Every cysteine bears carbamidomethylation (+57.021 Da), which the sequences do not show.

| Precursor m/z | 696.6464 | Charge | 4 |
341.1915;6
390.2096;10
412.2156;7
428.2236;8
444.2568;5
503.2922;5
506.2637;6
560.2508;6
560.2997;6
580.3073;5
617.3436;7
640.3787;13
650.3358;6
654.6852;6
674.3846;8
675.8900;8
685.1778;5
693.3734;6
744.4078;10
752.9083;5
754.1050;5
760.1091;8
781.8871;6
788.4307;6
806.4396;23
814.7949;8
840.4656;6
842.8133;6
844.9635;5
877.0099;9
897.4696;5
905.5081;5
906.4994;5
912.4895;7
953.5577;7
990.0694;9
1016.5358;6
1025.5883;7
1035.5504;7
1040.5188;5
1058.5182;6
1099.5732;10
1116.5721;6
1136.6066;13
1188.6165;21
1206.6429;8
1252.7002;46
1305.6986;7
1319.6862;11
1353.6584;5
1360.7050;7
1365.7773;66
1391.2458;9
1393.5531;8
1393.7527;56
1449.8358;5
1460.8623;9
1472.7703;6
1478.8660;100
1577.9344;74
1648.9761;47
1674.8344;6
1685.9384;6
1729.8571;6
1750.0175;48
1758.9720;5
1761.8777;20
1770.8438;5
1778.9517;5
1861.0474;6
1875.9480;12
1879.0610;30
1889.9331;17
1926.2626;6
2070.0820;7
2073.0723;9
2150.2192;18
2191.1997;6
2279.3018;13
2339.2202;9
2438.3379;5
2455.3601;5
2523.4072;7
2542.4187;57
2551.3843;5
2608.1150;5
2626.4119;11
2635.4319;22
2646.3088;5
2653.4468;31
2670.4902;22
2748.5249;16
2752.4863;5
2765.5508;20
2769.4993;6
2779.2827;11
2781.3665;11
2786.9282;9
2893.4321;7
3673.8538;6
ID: LQTYKTAVETAVLLLRIDDIVSGHK
Certainty: 99%
Other contenders: none found
Mods: none
Molecular formula: C125H211N33O38
Calculated monoisotopic mass: 2782.5593 Da
Mass error: -1.0 ppm
Matched intensity: 52%
Cleavages seen: 15 of 24
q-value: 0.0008
From protein: T-complex protein 1 subunit gamma (Cct3, P80318)
Protein positions: 503-527
Neutral mass: 2782.556 Da
Order not shown by the fragments: T3-Y4, T6-A7, L15-D19, I20-V21, G23-K25
What each peak is:
y3 341.1915
y4 428.2236
b8-H2O²⁺ 444.2568
b4 506.2637
y6 640.3787
y12-H2O²⁺ 674.3846
y21³⁺ 760.1091
b7-H2O 788.4307
b7 806.4396
b8 905.5081
b9-H2O 1016.5358
b11-H2O 1188.6165
b11 1206.6429
y11 1252.7002
b12 1305.6986
y12 1365.7773
y13-H2O 1460.8623
y13 1478.8660
y14 1577.9344
y15 1648.9761
y16 1750.0175
y17-H2O 1861.0474
y17 1879.0610
y20 2150.2192
y23 2542.4187
y24-NH3 2653.4468
y24 2670.4902

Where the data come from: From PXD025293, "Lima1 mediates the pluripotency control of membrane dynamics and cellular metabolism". The analysed material came from Mus musculus. The sample: treatment: proximity-dependent biotinylation of Lima1 interactors; extract: anti-biotin antibody enrichment of biotinylated peptides. Proteolysis: trypsin. For these measurements the instrument was timsTOF Pro. Charge deconvolution was applied to those fragments whose charge was readable.